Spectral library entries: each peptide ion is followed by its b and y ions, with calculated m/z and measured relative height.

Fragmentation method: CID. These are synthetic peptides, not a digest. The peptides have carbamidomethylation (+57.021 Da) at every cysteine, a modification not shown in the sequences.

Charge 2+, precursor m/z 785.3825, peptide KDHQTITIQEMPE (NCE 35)
productMz=244.129; rel=1; id=b2 / productMz=245.113; rel=1; id=y2 /
productMz=362.193; rel=1; id=b6++ / productMz=376.154; rel=1; id=y3 /
productMz=381.188; rel=1; id=b3 / productMz=469.259; rel=1; id=b8++ /
productMz=505.196; rel=1; id=y4 / productMz=533.288; rel=1; id=b9++ /
productMz=597.809; rel=1; id=b10++ / productMz=610.294; rel=1; id=b5 /
productMz=633.255; rel=2; id=y5 / productMz=663.822; rel=10; id=y11++ /
productMz=711.856; rel=100; id=b12++ / productMz=721.335; rel=4; id=y12++ /
productMz=723.378; rel=1; id=b6 / productMz=746.339; rel=1; id=y6 /
productMz=824.426; rel=1; id=b7 / productMz=847.387; rel=1; id=y7 /
productMz=937.510; rel=1; id=b8 / productMz=1061.518; rel=1; id=y9 /
productMz=1065.569; rel=1; id=b9 / productMz=1189.577; rel=1; id=y10 /
productMz=1194.611; rel=1; id=b10 / productMz=1325.652; rel=1; id=b11 /
productMz=1326.636; rel=1; id=y11 / productMz=1422.705; rel=1; id=b12 /
productMz=1441.663; rel=7; id=y12

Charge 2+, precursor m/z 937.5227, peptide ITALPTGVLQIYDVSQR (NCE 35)
productMz=286.176; rel=5; id=b3 / productMz=303.178; rel=2; id=y2 /
productMz=390.210; rel=17; id=y3 / productMz=399.260; rel=9; id=b4 /
productMz=489.278; rel=10; id=y4 / productMz=496.313; rel=1; id=b5 /
productMz=597.361; rel=2; id=b6 / productMz=604.305; rel=16; id=y5 /
productMz=639.346; rel=1; id=y11++ / productMz=654.382; rel=1; id=b7 /
productMz=753.451; rel=13; id=b8 / productMz=767.368; rel=32; id=y6 /
productMz=794.938; rel=28; id=y14++ / productMz=830.457; rel=4; id=y15++ /
productMz=866.535; rel=10; id=b9 / productMz=880.452; rel=18; id=y7 /
productMz=994.593; rel=10; id=b10 / productMz=1008.511; rel=21; id=y8 /
productMz=1107.677; rel=15; id=b11 / productMz=1121.595; rel=34; id=y9 /
productMz=1220.663; rel=6; id=y10 / productMz=1270.741; rel=10; id=b12 /
productMz=1277.685; rel=9; id=y11 / productMz=1378.733; rel=3; id=y12 /
productMz=1385.767; rel=6; id=b13 / productMz=1475.785; rel=100; id=y13 /
productMz=1484.836; rel=14; id=b14 / productMz=1571.868; rel=2; id=b15 /
productMz=1588.869; rel=1; id=y14 / productMz=1659.906; rel=1; id=y15 /
productMz=1699.927; rel=1; id=b16

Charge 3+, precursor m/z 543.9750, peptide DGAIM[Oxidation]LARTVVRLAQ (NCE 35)
productMz=173.056; rel=2; id=b2 / productMz=218.114; rel=1; id=y2 /
productMz=244.093; rel=8; id=b3 / productMz=244.153; rel=8; id=y4++ /
productMz=293.687; rel=1; id=y5++ / productMz=331.198; rel=1; id=y3 /
productMz=343.221; rel=1; id=y6++ / productMz=357.177; rel=5; id=b4 /
productMz=393.745; rel=1; id=y7++ / productMz=422.721; rel=9; id=b8++ /
productMz=471.796; rel=8; id=y8++ / productMz=473.245; rel=21; id=b9++ /
productMz=487.299; rel=11; id=y4 / productMz=504.212; rel=3; id=b5 /
productMz=507.314; rel=7; id=y9++ / productMz=522.779; rel=79; id=b10++ /
productMz=563.856; rel=5; id=y10++ / productMz=572.313; rel=5; id=b11++ /
productMz=586.367; rel=100; id=y5 / productMz=617.296; rel=2; id=b6 /
productMz=637.374; rel=29; id=y11++ / productMz=650.364; rel=6; id=b12++ /
productMz=685.436; rel=11; id=y6 / productMz=688.333; rel=3; id=b7 /
productMz=693.916; rel=37; id=y12++ / productMz=706.906; rel=5; id=b13++ /
productMz=729.435; rel=5; id=y13++ / productMz=742.424; rel=77; id=b14++ /
productMz=757.945; rel=1; id=y14++ / productMz=786.483; rel=4; id=y7 /
productMz=844.435; rel=1; id=b8 / productMz=942.584; rel=1; id=y8 /
productMz=945.482; rel=5; id=b9 / productMz=1044.551; rel=1; id=b10 /
productMz=1126.705; rel=1; id=y10

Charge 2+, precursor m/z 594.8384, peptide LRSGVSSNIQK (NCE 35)
productMz=257.161; rel=17; id=b5++ / productMz=270.192; rel=11; id=b2 /
productMz=275.171; rel=15; id=y2 / productMz=295.169; rel=1; id=y5++ /
productMz=300.677; rel=1; id=b6++ / productMz=344.193; rel=1; id=b7++ /
productMz=357.224; rel=4; id=b3 / productMz=388.219; rel=9; id=y7++ /
productMz=388.255; rel=9; id=y3 / productMz=401.214; rel=10; id=b8++ /
productMz=414.246; rel=3; id=b4 / productMz=457.756; rel=24; id=b9++ /
productMz=460.246; rel=1; id=y9++ / productMz=502.298; rel=5; id=y4 /
productMz=513.314; rel=41; id=b5 / productMz=521.786; rel=8; id=b10++ /
productMz=538.296; rel=5; id=y10++ / productMz=589.330; rel=2; id=y5 /
productMz=600.346; rel=10; id=b6 / productMz=676.362; rel=14; id=y6 /
productMz=687.378; rel=12; id=b7 / productMz=775.431; rel=2; id=y7 /
productMz=801.421; rel=87; id=b8 / productMz=832.452; rel=5; id=y8 /
productMz=914.505; rel=100; id=b9 / productMz=919.484; rel=22; id=y9 /
productMz=1042.564; rel=78; id=b10 / productMz=1075.585; rel=1; id=y10

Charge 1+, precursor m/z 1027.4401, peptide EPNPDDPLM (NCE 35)
productMz=341.146; rel=1; id=b3 / productMz=360.195; rel=36; id=y3 /
productMz=438.198; rel=1; id=b4 / productMz=475.222; rel=14; id=y4 /
productMz=553.225; rel=5; id=b5 / productMz=590.249; rel=1; id=y5 /
productMz=668.252; rel=52; id=b6 / productMz=687.302; rel=100; id=y6 /
productMz=765.305; rel=1; id=b7 / productMz=801.345; rel=34; id=y7 /
productMz=878.389; rel=36; id=b8 / productMz=898.398; rel=3; id=y8

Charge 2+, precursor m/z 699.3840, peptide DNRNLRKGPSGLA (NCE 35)
productMz=203.139; rel=1; id=y2 / productMz=230.077; rel=1; id=b2 /
productMz=260.160; rel=1; id=y3 / productMz=315.184; rel=1; id=y7++ /
productMz=347.193; rel=1; id=y4 / productMz=385.207; rel=1; id=b6++ /
productMz=386.178; rel=1; id=b3 / productMz=393.235; rel=1; id=y8++ /
productMz=444.245; rel=1; id=y5 / productMz=449.254; rel=1; id=b7++ /
productMz=477.765; rel=1; id=b8++ / productMz=500.221; rel=1; id=b4 /
productMz=501.267; rel=1; id=y6 / productMz=506.799; rel=1; id=y10++ /
productMz=526.291; rel=1; id=b9++ / productMz=569.807; rel=1; id=b10++ /
productMz=584.849; rel=2; id=y11++ / productMz=598.318; rel=2; id=b11++ /
productMz=613.305; rel=1; id=b5 / productMz=629.362; rel=3; id=y7 /
productMz=641.871; rel=100; id=y12++ / productMz=654.860; rel=11; id=b12++ /
productMz=769.406; rel=1; id=b6 / productMz=785.463; rel=1; id=y8 /
productMz=897.501; rel=1; id=b7 / productMz=898.547; rel=1; id=y9 /
productMz=954.523; rel=1; id=b8 / productMz=1012.590; rel=2; id=y10 /
productMz=1051.576; rel=1; id=b9 / productMz=1138.608; rel=1; id=b10 /
productMz=1168.691; rel=1; id=y11 / productMz=1195.629; rel=1; id=b11

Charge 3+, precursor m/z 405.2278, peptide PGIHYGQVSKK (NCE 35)
productMz=138.108; rel=1; id=y2++ / productMz=147.113; rel=18; id=y1 /
productMz=155.081; rel=9; id=b2 / productMz=181.624; rel=1; id=y3++ /
productMz=203.116; rel=16; id=b4++ / productMz=231.158; rel=3; id=y4++ /
productMz=268.166; rel=7; id=b3 / productMz=275.208; rel=4; id=y2 /
productMz=284.648; rel=23; id=b5++ / productMz=295.187; rel=3; id=y5++ /
productMz=313.158; rel=22; id=b6++ / productMz=323.698; rel=8; id=y6++ /
productMz=362.240; rel=33; id=y3 / productMz=377.188; rel=100; id=b7++ /
productMz=405.224; rel=4; id=b4 / productMz=405.229; rel=4; id=y7++ /
productMz=426.722; rel=19; id=b8++ / productMz=461.308; rel=44; id=y4 /
productMz=470.238; rel=14; id=b9++ / productMz=473.759; rel=19; id=y8++ /
productMz=530.301; rel=17; id=y9++ / productMz=534.285; rel=72; id=b10++ /
productMz=558.812; rel=72; id=y10++ / productMz=568.288; rel=10; id=b5 /
productMz=589.367; rel=14; id=y5 / productMz=625.309; rel=8; id=b6 /
productMz=646.388; rel=36; id=y6 / productMz=753.368; rel=17; id=b7 /
productMz=809.452; rel=11; id=y7 / productMz=852.436; rel=18; id=b8 /
productMz=939.468; rel=18; id=b9 / productMz=946.510; rel=1; id=y8

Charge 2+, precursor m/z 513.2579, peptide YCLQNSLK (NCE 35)
productMz=147.113; rel=1; id=y1 / productMz=260.197; rel=2; id=y2 /
productMz=295.169; rel=1; id=y5++ / productMz=324.101; rel=37; id=b2 /
productMz=347.229; rel=4; id=y3 / productMz=351.711; rel=1; id=y6++ /
productMz=431.726; rel=10; id=y7++ / productMz=437.185; rel=7; id=b3 /
productMz=461.272; rel=10; id=y4 / productMz=565.244; rel=3; id=b4 /
productMz=589.330; rel=23; id=y5 / productMz=679.287; rel=1; id=b5 /
productMz=702.414; rel=100; id=y6 / productMz=766.319; rel=1; id=b6 /
productMz=862.445; rel=12; id=y7 / productMz=879.403; rel=2; id=b7

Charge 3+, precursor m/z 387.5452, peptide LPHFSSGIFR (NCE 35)
productMz=161.597; rel=4; id=y2++ / productMz=175.119; rel=38; id=y1 /
productMz=211.144; rel=3; id=b2 / productMz=218.139; rel=9; id=y3++ /
productMz=246.650; rel=6; id=y4++ / productMz=248.139; rel=3; id=b4++ /
productMz=290.166; rel=10; id=y5++ / productMz=291.655; rel=19; id=b5++ /
productMz=322.187; rel=100; id=y2 / productMz=333.682; rel=1; id=y6++ /
productMz=335.171; rel=4; id=b6++ / productMz=348.203; rel=10; id=b3 /
productMz=363.682; rel=7; id=b7++ / productMz=407.216; rel=3; id=y7++ /
productMz=420.224; rel=9; id=b8++ / productMz=435.271; rel=17; id=y3 /
productMz=475.746; rel=9; id=y8++ / productMz=492.293; rel=29; id=y4 /
productMz=495.271; rel=4; id=b4 / productMz=524.272; rel=87; id=y9++ /
productMz=579.325; rel=19; id=y5 / productMz=582.303; rel=6; id=b5 /
productMz=666.357; rel=3; id=y6 / productMz=669.336; rel=4; id=b6 /
productMz=726.357; rel=18; id=b7 / productMz=813.425; rel=3; id=y7 /
productMz=839.441; rel=1; id=b8

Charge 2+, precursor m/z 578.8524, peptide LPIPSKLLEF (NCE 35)
productMz=166.086; rel=1; id=y1 / productMz=211.144; rel=11; id=b2 /
productMz=295.129; rel=1; id=y2 / productMz=318.708; rel=1; id=b6++ /
productMz=324.228; rel=14; id=b3 / productMz=325.200; rel=2; id=y5++ /
productMz=368.716; rel=1; id=y6++ / productMz=375.250; rel=1; id=b7++ /
productMz=408.213; rel=1; id=y3 / productMz=417.242; rel=7; id=y7++ /
productMz=421.281; rel=1; id=b4 / productMz=431.792; rel=1; id=b8++ /
productMz=473.784; rel=12; id=y8++ / productMz=496.313; rel=8; id=b9++ /
productMz=508.313; rel=1; id=b5 / productMz=521.297; rel=1; id=y4 /
productMz=522.310; rel=10; id=y9++ / productMz=636.408; rel=1; id=b6 /
productMz=649.392; rel=1; id=y5 / productMz=736.424; rel=2; id=y6 /
productMz=749.492; rel=1; id=b7 / productMz=833.477; rel=100; id=y7 /
productMz=862.576; rel=8; id=b8 / productMz=946.561; rel=9; id=y8 /
productMz=991.619; rel=6; id=b9 / productMz=1043.614; rel=1; id=y9

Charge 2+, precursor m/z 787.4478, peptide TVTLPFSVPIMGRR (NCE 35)
productMz=302.171; rel=21; id=b3 / productMz=331.220; rel=6; id=y2 /
productMz=388.242; rel=7; id=y3 / productMz=415.255; rel=9; id=b4 /
productMz=458.263; rel=15; id=y8++ / productMz=512.308; rel=7; id=b5 /
productMz=519.282; rel=8; id=y4 / productMz=580.324; rel=100; id=y10++ /
productMz=632.366; rel=19; id=y5 / productMz=636.866; rel=38; id=y11++ /
productMz=659.376; rel=23; id=b6 / productMz=687.390; rel=78; id=y12++ /
productMz=700.392; rel=32; id=b13++ / productMz=729.419; rel=72; id=y6 /
productMz=736.924; rel=25; id=y13++ / productMz=746.408; rel=22; id=b7 /
productMz=828.487; rel=13; id=y7 / productMz=845.477; rel=6; id=b8 /
productMz=915.519; rel=39; id=y8 / productMz=942.529; rel=14; id=b9 /
productMz=1055.614; rel=6; id=b10 / productMz=1062.588; rel=16; id=y9 /
productMz=1159.641; rel=68; id=y10 / productMz=1186.654; rel=1; id=b11 /
productMz=1243.676; rel=4; id=b12 / productMz=1272.724; rel=6; id=y11 /
productMz=1373.772; rel=10; id=y12 / productMz=1399.777; rel=34; id=b13 /
productMz=1472.841; rel=1; id=y13

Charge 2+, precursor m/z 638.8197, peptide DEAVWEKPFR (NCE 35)
productMz=245.077; rel=31; id=b2 / productMz=316.114; rel=49; id=b3 /
productMz=322.187; rel=1; id=y2 / productMz=415.182; rel=16; id=b4 /
productMz=419.240; rel=37; id=y3 / productMz=429.703; rel=1; id=b7++ /
productMz=431.732; rel=20; id=y6++ / productMz=478.230; rel=1; id=b8++ /
productMz=481.266; rel=20; id=y7++ / productMz=516.785; rel=54; id=y8++ /
productMz=547.335; rel=46; id=y4 / productMz=581.306; rel=35; id=y9++ /
productMz=601.262; rel=8; id=b5 / productMz=676.378; rel=38; id=y5 /
productMz=730.304; rel=12; id=b6 / productMz=858.399; rel=1; id=b7 /
productMz=862.457; rel=100; id=y6 / productMz=955.452; rel=1; id=b8 /
productMz=961.525; rel=11; id=y7 / productMz=1032.562; rel=5; id=y8 /
productMz=1102.520; rel=2; id=b9 / productMz=1161.605; rel=1; id=y9

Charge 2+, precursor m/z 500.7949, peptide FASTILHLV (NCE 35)
productMz=219.113; rel=41; id=b2 / productMz=231.170; rel=6; id=y2 /
productMz=241.160; rel=1; id=y4++ / productMz=297.702; rel=1; id=y5++ /
productMz=306.145; rel=9; id=b3 / productMz=348.226; rel=1; id=y6++ /
productMz=368.229; rel=17; id=y3 / productMz=385.713; rel=2; id=b7++ /
productMz=391.742; rel=5; id=y7++ / productMz=407.193; rel=4; id=b4 /
productMz=442.255; rel=10; id=b8++ / productMz=481.313; rel=60; id=y4 /
productMz=520.277; rel=18; id=b5 / productMz=594.397; rel=18; id=y5 /
productMz=633.361; rel=5; id=b6 / productMz=695.445; rel=17; id=y6 /
productMz=770.420; rel=10; id=b7 / productMz=782.477; rel=100; id=y7 /
productMz=853.514; rel=6; id=y8 / productMz=883.504; rel=6; id=b8